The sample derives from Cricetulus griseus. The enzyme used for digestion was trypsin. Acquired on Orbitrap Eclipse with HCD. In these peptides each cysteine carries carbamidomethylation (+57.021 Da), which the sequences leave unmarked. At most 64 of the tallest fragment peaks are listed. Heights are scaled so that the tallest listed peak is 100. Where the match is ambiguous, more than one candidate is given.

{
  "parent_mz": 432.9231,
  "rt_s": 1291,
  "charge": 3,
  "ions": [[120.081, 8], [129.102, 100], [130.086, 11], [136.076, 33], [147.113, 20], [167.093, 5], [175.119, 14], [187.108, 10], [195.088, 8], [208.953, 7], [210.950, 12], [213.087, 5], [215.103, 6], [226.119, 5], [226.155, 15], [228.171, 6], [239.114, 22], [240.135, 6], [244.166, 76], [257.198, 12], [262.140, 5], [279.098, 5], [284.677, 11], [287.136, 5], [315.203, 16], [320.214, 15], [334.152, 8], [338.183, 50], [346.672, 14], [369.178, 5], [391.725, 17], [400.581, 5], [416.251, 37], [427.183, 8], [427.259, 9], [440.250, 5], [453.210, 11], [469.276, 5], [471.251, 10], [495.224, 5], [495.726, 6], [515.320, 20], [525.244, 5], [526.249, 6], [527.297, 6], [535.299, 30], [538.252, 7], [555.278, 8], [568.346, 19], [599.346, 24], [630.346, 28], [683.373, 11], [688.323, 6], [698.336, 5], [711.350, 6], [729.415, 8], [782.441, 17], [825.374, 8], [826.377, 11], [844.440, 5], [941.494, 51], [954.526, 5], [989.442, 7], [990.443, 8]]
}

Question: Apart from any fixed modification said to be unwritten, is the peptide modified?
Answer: Negative.

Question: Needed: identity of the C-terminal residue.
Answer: Residue: lysine (K).

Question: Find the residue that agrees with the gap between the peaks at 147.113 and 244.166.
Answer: The gap is 97.053, which matches proline (P), residue mass 97.053.

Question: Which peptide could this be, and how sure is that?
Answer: VKKPDVDVTAPK
Match probability: 0.99
Runners-up: none

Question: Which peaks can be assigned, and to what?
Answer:
129.10 y1-H2O+
244.17 y2+
941.49 y9+
416.25 y4+
535.30 y10++
630.35 y6+
599.35 y11++
515.32 y5+
147.11 y1+
568.35 b5+
391.73 b7++
782.44 b7+
315.20 y3+
226.16 y2-H2O+
257.20 KK internal
130.09 y1-NH3+
284.68 b5++
187.11 DV-CO internal
471.25 y9++
427.18 PDVD internal
729.42 y7+
526.25 PDVDV internal
228.17 b2+
527.30 b10++
215.10 DV internal
469.28 KKPD internal
213.09 PD internal
844.44 y8+
440.25 KPDV internal

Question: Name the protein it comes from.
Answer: Neuroblast differentiation-associated protein AHNAK isoform X20 (Ahnak, A0A9J7GVT0), residues 3188 to 3199 (other genes whose proteins hold it: 1).

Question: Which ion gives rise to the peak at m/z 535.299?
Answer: Identity of m/z 535.299: y10++ - the last 10 residues (KPDVDVTAPK), charge 2+.

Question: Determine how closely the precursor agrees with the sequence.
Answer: The error is +2.0 ppm, given a calculated m/z of 432.9222.